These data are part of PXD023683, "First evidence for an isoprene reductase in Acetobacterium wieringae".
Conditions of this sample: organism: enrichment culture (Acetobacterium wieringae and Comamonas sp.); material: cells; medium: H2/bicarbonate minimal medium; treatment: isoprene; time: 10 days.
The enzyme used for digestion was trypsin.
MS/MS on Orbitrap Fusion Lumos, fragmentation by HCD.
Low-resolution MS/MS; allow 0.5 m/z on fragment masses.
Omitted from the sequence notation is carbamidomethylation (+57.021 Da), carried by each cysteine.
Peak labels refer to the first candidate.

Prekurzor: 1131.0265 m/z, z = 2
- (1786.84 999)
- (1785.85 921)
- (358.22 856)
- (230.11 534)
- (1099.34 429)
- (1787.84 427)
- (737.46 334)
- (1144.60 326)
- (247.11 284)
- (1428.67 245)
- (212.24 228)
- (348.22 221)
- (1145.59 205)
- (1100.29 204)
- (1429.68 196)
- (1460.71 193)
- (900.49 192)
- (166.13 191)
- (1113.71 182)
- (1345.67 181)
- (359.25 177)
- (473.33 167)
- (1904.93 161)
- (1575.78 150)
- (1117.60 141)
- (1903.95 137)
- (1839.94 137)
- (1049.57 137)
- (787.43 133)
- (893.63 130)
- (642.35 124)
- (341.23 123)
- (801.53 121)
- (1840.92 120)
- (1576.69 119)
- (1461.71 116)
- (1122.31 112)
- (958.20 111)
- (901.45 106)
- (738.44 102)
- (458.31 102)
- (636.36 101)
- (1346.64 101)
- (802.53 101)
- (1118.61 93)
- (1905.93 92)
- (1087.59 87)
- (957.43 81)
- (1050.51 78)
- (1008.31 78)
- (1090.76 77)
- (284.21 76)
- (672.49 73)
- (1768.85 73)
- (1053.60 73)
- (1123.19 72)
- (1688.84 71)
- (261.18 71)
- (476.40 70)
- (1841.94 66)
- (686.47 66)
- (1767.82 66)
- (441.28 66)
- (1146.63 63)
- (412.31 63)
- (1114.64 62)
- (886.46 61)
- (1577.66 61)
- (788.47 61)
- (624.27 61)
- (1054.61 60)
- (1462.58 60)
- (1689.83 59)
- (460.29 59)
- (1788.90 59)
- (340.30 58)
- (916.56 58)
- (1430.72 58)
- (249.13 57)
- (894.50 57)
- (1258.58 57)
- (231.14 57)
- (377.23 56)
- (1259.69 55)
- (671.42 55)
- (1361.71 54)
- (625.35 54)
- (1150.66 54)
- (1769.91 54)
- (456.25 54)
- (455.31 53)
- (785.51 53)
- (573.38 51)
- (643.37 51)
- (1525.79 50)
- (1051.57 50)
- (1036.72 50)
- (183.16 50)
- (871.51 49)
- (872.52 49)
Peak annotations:
- 247.11: b(2)
- 261.18: y(2)
- 340.30: y(3)-H2O
- 341.23: y(3)-NH3
- 348.22: b(3)
- 358.22: y(3)
- 359.25: y(3)+i
- 455.31: y(4)-H2O
- 456.25: y(4)-NH3
- 458.31: b(4)-H2O
- 473.33: y(4)
- 476.40: b(4)
- 573.38: b(5)
- 636.36: y(5)
- 686.47: b(6)
- 737.46: y(6)
- 738.44: y(6)+i
- 801.53: b(7)
- 893.63: y(15)(2+)
- 900.49: y(7)
- 901.45: y(7)+i
- 916.56: b(8)
- 957.43: y(16)(2+)
- 1117.60: b(10)
- 1118.61: b(10)+i
- 1122.31: precursor-H2O(2+)
- 1144.60: y(9)
- 1145.59: y(9)+i
- 1258.58: y(10)
- 1259.69: y(10)+i
- 1345.67: y(11)
- 1346.64: y(11)+i
- 1361.71: b(12)
- 1460.71: y(12)
- 1461.71: y(12)+i
- 1575.78: y(13)
- 1576.69: y(13)+i
- 1688.84: y(14)
- 1689.83: y(14)+i
- 1767.82: y(15)-H2O
- 1785.85: y(15)
- 1786.84: y(15)+i
- 1788.90: b(15)
- 1903.95: b(16)
- 1904.93: b(16)+i
Proposed sequence: VM[Oxidation]TKPIDDSNPFYTYDPNK
Assignment confidence: 0.99
Modifications: oxidation on M2
Elemental formula: C101H149N23O34S
Calculated monoisotopic mass: 2260.0358 Da
Precursor error: +1.2 ppm
Bond coverage: 15 of 18
Measured neutral mass: 2260.038 Da